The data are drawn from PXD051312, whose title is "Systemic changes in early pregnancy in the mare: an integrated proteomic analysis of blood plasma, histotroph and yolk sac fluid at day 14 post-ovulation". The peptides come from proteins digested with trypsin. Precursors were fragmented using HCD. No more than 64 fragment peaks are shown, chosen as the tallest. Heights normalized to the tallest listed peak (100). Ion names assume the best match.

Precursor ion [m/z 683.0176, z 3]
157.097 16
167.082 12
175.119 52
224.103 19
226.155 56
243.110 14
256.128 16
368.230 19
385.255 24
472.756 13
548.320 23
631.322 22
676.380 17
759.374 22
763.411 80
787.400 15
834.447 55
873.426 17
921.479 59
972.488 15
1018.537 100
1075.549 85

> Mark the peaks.
internal VG at 157.097; y1 at 175.119; internal PK at 226.155; b3 at 243.110; internal PSA at 256.128; y3-NH3 at 368.230; y3 at 385.255; y4 at 548.320; internal PKQYN at 631.322; y5 at 676.380; b7 at 759.374; y6 at 763.411; y7 at 834.447; b8 at 873.426; y8 at 921.479; b9 at 972.488; y9 at 1018.537; y10 at 1075.549

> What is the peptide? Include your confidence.
GGQPKQYNVGPSASQYPLR
Est. probability: 0.99
Also possible: none in contention

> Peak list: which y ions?
y1, y3, y4, y5, y6, y7, y8, y9 and y10.

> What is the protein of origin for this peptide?
Fibronectin (FN1, Q28377), residues 1036 to 1054.